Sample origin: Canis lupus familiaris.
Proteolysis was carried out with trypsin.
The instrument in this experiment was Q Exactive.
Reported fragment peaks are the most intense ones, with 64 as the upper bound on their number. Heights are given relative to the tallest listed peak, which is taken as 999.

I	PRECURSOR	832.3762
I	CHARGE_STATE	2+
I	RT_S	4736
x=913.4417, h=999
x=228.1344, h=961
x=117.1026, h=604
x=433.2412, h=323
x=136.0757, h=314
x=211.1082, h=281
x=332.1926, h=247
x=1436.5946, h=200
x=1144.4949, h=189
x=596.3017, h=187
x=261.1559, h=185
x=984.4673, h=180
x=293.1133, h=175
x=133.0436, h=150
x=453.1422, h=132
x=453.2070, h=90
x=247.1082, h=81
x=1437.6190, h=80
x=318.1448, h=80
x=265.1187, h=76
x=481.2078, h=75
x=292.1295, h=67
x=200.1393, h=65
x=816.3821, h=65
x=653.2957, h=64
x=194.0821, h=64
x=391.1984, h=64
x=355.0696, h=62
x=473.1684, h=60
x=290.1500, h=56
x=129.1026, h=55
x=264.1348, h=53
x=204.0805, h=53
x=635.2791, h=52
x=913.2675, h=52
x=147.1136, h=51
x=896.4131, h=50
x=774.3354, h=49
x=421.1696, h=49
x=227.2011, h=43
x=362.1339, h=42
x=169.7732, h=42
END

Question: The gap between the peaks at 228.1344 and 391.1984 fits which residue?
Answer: Subtraction gives 163.0640, which matches the residue mass of tyrosine (Y) (163.0633).

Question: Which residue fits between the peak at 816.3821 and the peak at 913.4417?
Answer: The gap comes to 97.0596. The residue that fits is proline (P), residue mass 97.0528.

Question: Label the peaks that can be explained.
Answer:
m/z 147.1136: y1 +K
m/z 261.1559: y3 +GG
m/z 332.1926: y4 +A
m/z 433.2412: y5 +T
m/z 596.3017: y6 +Y
m/z 816.3821: y8 +GY
m/z 913.4417: y9 +P
m/z 984.4673: y10 +A
m/z 1144.4949: y11 +C(cam)
m/z 1436.5946: y13 +YE
m/z 228.1344: b2 +VQ
m/z 391.1984: b3 +Y
m/z 129.1026: y1-H2O
m/z 896.4131: y9-NH3
m/z 774.3354: y14-NH3²⁺
m/z 211.1082: b2-NH3
m/z 200.1393: a2
m/z 247.1082: int. YT-H2O
m/z 264.1348: int. QY-CO
m/z 265.1187: int. YT
m/z 292.1295: int. QY
m/z 293.1133: int. YE
m/z 318.1448: int. PGY
m/z 421.1696: int. QYE
m/z 453.1422: int. YEC(cam)
m/z 481.2078: int. PGYY
m/z 653.2957: int. PGYYTA
m/z 133.0436: C(cam) immonium
m/z 136.0757: Y immonium

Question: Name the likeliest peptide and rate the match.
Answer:
  VQYEC(cam)APGYYTAGGK, 99%

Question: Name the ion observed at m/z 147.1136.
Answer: The peak at m/z 147.1136 is assigned to y1, which represents the last residue (K), charge 1+.

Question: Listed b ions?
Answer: b2 and b3.

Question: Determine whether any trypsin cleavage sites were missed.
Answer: No missed sites.